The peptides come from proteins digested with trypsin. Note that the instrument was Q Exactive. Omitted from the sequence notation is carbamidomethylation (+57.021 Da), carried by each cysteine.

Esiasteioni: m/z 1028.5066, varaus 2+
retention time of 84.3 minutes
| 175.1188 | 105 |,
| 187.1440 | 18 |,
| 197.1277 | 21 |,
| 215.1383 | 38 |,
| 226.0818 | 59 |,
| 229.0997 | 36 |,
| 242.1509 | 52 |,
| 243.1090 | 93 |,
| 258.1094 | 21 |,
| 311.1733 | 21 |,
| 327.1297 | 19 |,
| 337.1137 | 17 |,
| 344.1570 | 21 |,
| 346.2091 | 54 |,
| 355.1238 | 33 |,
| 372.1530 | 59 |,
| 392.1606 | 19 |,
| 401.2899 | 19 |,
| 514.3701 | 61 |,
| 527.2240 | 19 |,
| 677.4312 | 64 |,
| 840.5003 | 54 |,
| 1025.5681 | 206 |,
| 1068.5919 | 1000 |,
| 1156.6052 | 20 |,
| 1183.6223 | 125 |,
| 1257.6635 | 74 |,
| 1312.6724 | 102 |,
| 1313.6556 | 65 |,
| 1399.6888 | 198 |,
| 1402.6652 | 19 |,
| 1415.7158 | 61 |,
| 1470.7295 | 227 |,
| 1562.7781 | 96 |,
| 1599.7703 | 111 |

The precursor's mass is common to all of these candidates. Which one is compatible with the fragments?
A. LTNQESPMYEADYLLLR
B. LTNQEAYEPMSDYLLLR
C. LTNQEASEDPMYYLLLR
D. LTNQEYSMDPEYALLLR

Candidate C, LTNQEASEDPMYYLLLR.

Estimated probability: 99%
Fragment ions: 175.1188 is y1; 187.1440 is a2; 197.1277 is b2-H2O; 215.1383 is b2; 229.0997 is internal-PM; 243.1090 is internal-NQ; 258.1094 is internal-QE; 311.1733 is b3-H2O; 344.1570 is internal-TNQ; 372.1530 is internal-NQE; 392.1606 is internal-PMY; 401.2899 is y3; 514.3701 is y4; 677.4312 is y5; 840.5003 is y6; 1068.5919 is y8; 1183.6223 is y9; 1312.6724 is y10; 1399.6888 is y11; 1470.7295 is y12; 1599.7703 is y13